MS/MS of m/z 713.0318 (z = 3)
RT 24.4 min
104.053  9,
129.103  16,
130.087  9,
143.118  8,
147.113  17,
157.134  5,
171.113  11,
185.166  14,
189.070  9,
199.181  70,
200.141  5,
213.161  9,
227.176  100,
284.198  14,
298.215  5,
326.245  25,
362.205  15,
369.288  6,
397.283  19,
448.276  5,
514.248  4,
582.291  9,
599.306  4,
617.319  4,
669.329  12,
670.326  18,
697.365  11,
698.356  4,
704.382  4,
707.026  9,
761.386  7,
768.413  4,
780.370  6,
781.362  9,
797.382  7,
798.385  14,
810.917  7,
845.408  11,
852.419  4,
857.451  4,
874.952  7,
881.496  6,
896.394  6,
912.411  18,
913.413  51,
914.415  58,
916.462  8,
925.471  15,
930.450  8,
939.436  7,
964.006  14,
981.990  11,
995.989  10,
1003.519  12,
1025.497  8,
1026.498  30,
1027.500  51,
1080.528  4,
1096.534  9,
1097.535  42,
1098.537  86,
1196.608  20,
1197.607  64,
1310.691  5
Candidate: MGVTQVVAGSPIGPNKDTSIK with a calcium ion in place of two protons (+37.947 Da) (unlocalised) (0.90)
Measured neutral mass: 2136.074 Da
Ion assignments: 147.11: y(1) | 448.28: y(4) | 761.39: y(15)^2 | 810.92: y(16)^2 | 874.95: y(17)^2 | 925.47: y(18)^2 | 617.32: y(18)^3 | 1003.52: y(20)^2 | 189.07: b(2) | 845.41: b(17)^2 | 939.44: b(19)^2 | 995.99: b(20)^2 | 129.10: y(1)-H2O | 130.09: y(1)-NH3 | 916.46: y(18)-H2O^2 | 697.37: b(7)-H2O | 698.36: b(7)-NH3 | 768.41: b(8)-H2O | 930.45: b(19)-H2O^2 | 707.03: p-H2O^3 | 104.05: imm M

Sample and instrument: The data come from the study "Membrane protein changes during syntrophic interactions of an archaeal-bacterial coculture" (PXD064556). Species listed for the study: Nitratidesulfovibrio vulgaris str. Hildenborough and Methanococcus maripaludis S2. Experimental condition: material: whole cells; medium: CCMA medium, anaerobic, 37 °C; time: stationary phase. Digestion enzyme: trypsin. Instrument = Orbitrap Exploris 480; fragmentation = HCD.